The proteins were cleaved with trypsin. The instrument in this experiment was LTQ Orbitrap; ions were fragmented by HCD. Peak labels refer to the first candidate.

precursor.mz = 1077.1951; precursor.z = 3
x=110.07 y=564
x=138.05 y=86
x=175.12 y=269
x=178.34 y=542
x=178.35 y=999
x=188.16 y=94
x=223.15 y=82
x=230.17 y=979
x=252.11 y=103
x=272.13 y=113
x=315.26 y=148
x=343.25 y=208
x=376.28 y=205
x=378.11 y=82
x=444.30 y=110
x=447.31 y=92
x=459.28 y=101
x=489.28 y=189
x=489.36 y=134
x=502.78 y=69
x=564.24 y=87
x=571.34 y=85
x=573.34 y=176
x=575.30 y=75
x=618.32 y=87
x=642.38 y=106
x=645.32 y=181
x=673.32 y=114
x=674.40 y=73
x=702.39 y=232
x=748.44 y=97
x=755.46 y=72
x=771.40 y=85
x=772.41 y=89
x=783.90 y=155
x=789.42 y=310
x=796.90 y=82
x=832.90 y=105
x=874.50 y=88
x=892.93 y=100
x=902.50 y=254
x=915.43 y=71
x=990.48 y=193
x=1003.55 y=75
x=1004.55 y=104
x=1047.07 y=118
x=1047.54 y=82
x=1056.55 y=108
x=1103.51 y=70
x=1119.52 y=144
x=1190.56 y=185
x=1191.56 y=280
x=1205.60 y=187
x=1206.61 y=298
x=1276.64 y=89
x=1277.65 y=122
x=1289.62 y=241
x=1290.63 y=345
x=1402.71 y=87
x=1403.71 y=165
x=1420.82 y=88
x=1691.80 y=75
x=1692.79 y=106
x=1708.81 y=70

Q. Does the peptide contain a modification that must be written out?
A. Yes. On the peptide: a TMT 6/10/11-plex tag on the N-terminus.

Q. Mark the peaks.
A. 230.17: whole tag; 110.07: immonium H; 1290.63: y12 isotope; 789.42: b5; 175.12: y1; 902.50: b6; 1289.62: y12; 702.39: b4; 343.25: b1; 990.48: y9; 489.28: y4; 1205.60: b9; 1190.56: y11; 645.32: y12++; 573.34: b3; 315.26: a1; 1119.52: y10; 1277.65: b10 isotope; 272.13: y2-NH3; 444.30: b2; 1276.64: b10; 874.50: a6; 1402.71: y13; 618.32: y5; 771.40: b5-H2O; 1003.55: b7

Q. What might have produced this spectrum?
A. {"[TMT6plex]-LTEESLTSDAANDNHIVAEGVSEESLNR": "99%"}

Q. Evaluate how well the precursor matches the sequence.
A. The theoretical m/z is 1077.1934, which gives an error of +1.5 ppm.